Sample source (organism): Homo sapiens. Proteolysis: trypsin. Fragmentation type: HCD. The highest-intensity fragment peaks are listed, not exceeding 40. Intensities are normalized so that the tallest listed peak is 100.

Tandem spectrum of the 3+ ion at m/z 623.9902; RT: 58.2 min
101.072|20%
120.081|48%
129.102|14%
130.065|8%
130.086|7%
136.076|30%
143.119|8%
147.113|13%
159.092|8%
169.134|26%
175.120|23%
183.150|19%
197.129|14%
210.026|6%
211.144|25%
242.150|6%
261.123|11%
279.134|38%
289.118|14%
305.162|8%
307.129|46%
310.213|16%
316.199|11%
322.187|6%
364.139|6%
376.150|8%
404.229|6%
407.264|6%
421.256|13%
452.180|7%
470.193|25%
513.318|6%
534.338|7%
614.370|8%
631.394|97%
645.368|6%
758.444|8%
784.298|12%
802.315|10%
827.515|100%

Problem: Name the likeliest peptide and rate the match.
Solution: [Acetyl]-TYYMSGGLQPVPIVFR (near certain)

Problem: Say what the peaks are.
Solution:
101.072	imm Q
120.081	imm F
136.076	imm Y
169.134	PV-CO internal
175.120	y(1)
183.150	PI-CO internal
197.129	PV internal
211.144	PI internal
242.150	LQ internal
279.134	a(2)
289.118	b(2)-H2O
305.162	y(2)-NH3
307.129	b(2)
310.213	VPI internal
316.199	y(5)++
322.187	y(2)
404.229	y(3)-NH3
407.264	PVPI internal
421.256	y(3)
452.180	b(3)-H2O
470.193	b(3)
534.338	y(4)
614.370	y(5)-NH3
631.394	y(5)
784.298	b(7)-H2O
802.315	b(7)
827.515	y(7)